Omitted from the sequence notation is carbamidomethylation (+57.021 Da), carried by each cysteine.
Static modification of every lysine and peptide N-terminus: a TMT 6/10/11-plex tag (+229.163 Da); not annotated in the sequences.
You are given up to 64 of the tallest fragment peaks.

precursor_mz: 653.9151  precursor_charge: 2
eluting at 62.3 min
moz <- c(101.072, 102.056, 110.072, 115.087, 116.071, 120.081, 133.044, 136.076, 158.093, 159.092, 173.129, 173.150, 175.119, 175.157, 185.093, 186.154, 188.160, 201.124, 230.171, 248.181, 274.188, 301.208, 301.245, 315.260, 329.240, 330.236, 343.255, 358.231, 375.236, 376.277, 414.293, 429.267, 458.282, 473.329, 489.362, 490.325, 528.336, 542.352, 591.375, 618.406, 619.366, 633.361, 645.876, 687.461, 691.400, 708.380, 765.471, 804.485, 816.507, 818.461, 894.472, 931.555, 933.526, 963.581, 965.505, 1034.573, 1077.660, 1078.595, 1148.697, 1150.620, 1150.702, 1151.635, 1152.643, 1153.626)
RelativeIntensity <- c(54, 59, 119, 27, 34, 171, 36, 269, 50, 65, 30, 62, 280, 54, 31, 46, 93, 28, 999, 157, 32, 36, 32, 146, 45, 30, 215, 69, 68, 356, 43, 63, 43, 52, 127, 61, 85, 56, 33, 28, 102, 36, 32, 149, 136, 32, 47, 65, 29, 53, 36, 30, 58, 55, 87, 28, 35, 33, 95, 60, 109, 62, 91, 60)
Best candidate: AQLFEIK
Match confidence: good
Alternative assignments: none found
Mods: only the fixed ones
Molecular formula: C56[13C]8H105N11[15N]2O15
Monoisotopic mass: 1305.8062 Da
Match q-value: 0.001
Protein match: Histone-lysine N-methyltransferase (KMT2A, I3JG58)
Location: 1159-1165
Residues the ladder does not order: none
Marked peaks: imm. Q 101.072; imm. E 102.056; imm. F 120.081; whole tag 230.171; b1 301.208; y1 376.277; b2 429.267; y2 489.362; b3 542.352; y3 618.406; y4 765.471; b5 818.461; b6 931.555
Apparently also in the isolation window: LANYLETVR (2+), giving y1 175.119; y2 274.188; y3 375.236; b2 414.293; b3 528.336; b4 691.400; b5 804.485; y7 894.472; b6 933.526; y8 965.505; b7 1034.573

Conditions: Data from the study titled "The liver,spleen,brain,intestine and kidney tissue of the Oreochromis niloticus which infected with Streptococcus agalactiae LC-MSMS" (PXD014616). Species sampled: Oreochromis niloticus niloticus. The peptides come from proteins digested with trypsin. The instrument was Q Exactive, and the fragmentation method was HCD.